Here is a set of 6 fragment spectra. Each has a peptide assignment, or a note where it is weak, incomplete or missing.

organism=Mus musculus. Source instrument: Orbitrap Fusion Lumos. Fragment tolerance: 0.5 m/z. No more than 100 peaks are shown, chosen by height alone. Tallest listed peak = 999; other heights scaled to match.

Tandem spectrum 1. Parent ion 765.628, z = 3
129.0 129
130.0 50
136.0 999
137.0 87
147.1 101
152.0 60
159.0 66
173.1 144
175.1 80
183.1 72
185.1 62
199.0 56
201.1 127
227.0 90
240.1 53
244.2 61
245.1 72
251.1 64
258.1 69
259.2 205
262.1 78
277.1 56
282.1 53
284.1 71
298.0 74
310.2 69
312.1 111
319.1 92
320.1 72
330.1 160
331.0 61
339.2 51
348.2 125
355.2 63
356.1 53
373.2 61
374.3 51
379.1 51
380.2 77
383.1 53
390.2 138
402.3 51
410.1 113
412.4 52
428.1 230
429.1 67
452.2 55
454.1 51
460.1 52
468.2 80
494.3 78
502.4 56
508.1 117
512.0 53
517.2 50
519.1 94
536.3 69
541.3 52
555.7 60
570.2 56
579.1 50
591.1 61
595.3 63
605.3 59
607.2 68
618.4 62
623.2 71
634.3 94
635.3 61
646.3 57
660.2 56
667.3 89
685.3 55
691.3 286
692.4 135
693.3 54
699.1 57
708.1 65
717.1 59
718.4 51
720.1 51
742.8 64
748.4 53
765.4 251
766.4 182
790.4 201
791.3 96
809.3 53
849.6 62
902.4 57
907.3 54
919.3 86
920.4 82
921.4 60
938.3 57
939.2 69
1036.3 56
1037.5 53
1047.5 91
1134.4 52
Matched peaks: no assignments
Candidates: unknown
Neutral mass: 2293.862 Da

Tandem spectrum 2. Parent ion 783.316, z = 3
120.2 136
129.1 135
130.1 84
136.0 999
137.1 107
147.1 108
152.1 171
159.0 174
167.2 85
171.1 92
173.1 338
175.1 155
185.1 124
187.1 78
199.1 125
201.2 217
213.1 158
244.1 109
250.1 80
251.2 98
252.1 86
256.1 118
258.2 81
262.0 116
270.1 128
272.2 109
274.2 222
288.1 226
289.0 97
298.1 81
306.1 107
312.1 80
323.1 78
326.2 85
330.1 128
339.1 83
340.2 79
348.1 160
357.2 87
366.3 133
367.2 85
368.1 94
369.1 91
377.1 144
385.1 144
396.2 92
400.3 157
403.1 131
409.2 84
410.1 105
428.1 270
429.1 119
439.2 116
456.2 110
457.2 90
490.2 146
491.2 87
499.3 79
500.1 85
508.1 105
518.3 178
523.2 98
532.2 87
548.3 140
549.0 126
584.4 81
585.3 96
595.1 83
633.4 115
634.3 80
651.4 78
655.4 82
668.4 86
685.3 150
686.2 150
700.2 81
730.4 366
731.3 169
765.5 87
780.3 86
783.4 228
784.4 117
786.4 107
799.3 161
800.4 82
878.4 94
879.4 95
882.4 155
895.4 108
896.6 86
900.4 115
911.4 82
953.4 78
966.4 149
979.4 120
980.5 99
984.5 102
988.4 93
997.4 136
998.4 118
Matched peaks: 173.1 a2+; 175.1 y1+; 201.2 b2+; 274.2 y2+; 288.1 b3+; 385.1 b4-NH3+ or y3-H2O+; 518.3 y4+; 548.3 b10++ or y9++; 585.3 b6-H3PO4+; 633.4 y5+; 730.4 y6+; 731.3 y6+ isotope; 780.3 b7+; 895.4 b8+; 997.4 y9-H3PO4+ or b10-H3PO4+; 998.4 y8+
Candidates:
#1 SLSNS[Phospho]NPDISGTPTS[Phospho]PDDEVR [unlikely]
#2 SLSNSNPDISGT[Phospho]PTS[Phospho]PDDEVR [unlikely]
#3 SLSNSNPDIS[Phospho]GTPTS[Phospho]PDDEVR [unlikely]
#4 SLS[Phospho]NSNPDISGTPTS[Phospho]PDDEVR [unlikely]
Source protein: Dedicator of cytokinesis protein 7 (Dock7, Q8R1A4)
Residues: 896-916
Neutral mass: 2346.926 Da

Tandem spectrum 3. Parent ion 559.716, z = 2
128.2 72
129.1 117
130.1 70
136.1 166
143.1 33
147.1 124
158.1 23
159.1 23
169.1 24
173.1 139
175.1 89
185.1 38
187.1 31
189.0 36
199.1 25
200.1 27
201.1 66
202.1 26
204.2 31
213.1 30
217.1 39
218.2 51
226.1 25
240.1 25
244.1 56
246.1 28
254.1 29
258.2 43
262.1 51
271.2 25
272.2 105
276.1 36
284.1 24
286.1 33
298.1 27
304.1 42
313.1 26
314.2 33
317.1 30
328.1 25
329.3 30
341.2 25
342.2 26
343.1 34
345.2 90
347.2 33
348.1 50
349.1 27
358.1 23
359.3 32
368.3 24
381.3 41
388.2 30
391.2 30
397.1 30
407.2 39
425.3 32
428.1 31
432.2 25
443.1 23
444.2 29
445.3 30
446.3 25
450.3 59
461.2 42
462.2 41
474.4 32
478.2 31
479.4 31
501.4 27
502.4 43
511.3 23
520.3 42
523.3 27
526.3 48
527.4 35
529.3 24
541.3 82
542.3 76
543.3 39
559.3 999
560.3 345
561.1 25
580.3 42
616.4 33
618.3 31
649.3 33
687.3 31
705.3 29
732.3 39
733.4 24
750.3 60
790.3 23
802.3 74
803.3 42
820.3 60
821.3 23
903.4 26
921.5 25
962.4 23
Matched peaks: 129.1 y1-H2O+; 147.1 y1+; 173.1 a2+; 201.1 b2+; 276.1 y2+; 298.1 b3-H2O+; 529.3 b6-H2O+; 616.4 b7-H3PO4+; 618.3 y6-H3PO4+; 705.3 y7-H3PO4+; 820.3 y8-H3PO4+; 821.3 y8-H3PO4+ isotope; 921.5 y9-H3PO4+
Candidates:
#1 VTDSGSS[Phospho]EEK [possible]
#2 VTDSGS[Phospho]SEEK [unlikely]
#3 VTDS[Phospho]GSSEEK [unlikely]
Source protein: Osteopontin (Spp1, P10923)
Residues: 21-30
Neutral mass: 1117.417 Da

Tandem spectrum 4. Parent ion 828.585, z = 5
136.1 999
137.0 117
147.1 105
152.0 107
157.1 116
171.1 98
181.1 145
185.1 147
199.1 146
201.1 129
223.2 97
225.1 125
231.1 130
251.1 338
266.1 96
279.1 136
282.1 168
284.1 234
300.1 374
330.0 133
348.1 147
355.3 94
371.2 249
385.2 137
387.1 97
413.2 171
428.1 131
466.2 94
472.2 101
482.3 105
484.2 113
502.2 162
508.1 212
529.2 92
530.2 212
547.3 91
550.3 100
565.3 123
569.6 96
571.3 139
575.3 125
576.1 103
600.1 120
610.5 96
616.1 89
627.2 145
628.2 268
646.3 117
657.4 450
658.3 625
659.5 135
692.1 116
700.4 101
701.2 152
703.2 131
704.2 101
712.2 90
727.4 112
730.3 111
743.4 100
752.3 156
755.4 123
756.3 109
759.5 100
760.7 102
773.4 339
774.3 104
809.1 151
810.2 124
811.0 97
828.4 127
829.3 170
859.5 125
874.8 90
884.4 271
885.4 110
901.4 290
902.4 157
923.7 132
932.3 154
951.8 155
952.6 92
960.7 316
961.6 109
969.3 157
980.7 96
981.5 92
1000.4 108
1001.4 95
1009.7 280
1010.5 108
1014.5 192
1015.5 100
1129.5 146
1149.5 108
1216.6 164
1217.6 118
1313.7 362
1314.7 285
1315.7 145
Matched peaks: 136.1 Y immonium; 147.1 y1+; 199.1 b2-NH3+; 284.1 y2+; 371.2 y3+; 484.2 y4+; 565.3 b5+; 571.3 y5+; 657.4 y12++; 658.3 y6+; 659.5 y6+ isotope; 773.4 y7+; 774.3 y7+ isotope; 884.4 y8-NH3+; 885.4 y8-NH3+ isotope; 901.4 y8+; 902.4 y8+ isotope; 1014.5 y9+; 1015.5 y9+ isotope; 1129.5 y10+; 1216.6 y11+; 1217.6 y11+ isotope; 1313.7 y12+; 1314.7 y12+ isotope
Candidates:
#1 QSPDHPTLGAS[Phospho]VLHITENGPTEVDYSPSDIQDSSLSHK [possible]
#2 QS[Phospho]PDHPTLGASVLHITENGPTEVDYSPSDIQDSSLSHK [unlikely]
#3 QSPDHPT[Phospho]LGASVLHITENGPTEVDYSPSDIQDSSLSHK [unlikely]
Source protein: Microtubule-associated protein 1B (Map1b, P14873)
Residues: 1661-1698
Neutral mass: 4137.889 Da

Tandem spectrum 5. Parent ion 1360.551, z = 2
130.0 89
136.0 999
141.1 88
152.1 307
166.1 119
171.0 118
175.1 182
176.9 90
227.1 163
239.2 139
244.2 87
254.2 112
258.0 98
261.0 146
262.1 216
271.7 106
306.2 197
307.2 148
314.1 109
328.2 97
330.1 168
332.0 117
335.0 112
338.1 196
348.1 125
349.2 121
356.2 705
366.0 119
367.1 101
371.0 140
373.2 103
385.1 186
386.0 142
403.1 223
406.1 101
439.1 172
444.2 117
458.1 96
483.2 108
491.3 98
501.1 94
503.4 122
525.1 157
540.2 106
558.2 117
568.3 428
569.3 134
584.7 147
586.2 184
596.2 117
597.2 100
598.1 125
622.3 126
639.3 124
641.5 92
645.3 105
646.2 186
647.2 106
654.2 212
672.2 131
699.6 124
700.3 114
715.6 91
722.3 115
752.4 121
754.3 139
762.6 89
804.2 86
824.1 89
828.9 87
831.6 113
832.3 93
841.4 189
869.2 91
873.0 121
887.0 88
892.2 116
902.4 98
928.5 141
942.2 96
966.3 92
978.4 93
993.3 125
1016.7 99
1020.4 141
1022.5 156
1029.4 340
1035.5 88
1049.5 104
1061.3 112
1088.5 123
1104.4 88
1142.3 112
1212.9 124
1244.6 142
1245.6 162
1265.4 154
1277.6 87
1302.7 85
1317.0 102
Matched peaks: 136.0 Y immonium; 175.1 y1+; 262.1 y2+; 328.2 a3+; 338.1 b3-H2O+; 356.2 b3+; 439.1 b4-H2O+; 558.2 a5+; 568.3 b5-H2O+; 569.3 b5-H2O+ isotope; 586.2 b5+; 754.3 y6+; 928.5 y8+; 1029.4 y9+
Candidates:
#1 AFHTEISSS[Phospho]ENNT[Phospho]LTSSNTYNSR [unlikely]
#2 AFHTEIS[Phospho]SS[Phospho]ENNTLTSSNTYNSR [unlikely]
#3 AFHTEIS[Phospho]SSENNT[Phospho]LTSSNTYNSR [unlikely]
#4 AFHTEIS[Phospho]S[Phospho]SENNTLTSSNTYNSR [unlikely]
Neutral mass: 2719.087 Da

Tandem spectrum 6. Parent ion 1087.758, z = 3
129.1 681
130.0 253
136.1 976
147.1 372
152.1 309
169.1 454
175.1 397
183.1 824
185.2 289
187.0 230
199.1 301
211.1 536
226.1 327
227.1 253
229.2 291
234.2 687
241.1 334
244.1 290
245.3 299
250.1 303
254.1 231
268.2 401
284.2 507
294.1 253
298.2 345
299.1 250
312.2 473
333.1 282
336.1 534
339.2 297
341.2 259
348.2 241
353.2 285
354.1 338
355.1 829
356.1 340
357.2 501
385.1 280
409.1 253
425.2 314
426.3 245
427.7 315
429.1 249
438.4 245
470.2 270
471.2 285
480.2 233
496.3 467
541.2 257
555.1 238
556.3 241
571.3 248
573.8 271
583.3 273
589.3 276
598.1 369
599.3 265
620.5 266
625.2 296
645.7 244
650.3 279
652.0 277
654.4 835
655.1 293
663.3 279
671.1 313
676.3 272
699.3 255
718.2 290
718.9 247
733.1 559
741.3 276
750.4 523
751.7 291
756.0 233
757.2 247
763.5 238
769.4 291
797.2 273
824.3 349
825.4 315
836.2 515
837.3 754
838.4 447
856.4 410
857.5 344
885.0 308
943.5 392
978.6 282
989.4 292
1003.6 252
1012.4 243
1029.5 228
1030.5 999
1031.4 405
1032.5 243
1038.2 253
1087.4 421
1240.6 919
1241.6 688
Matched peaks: no assignments
Candidates: none found
Neutral mass: 3260.252 Da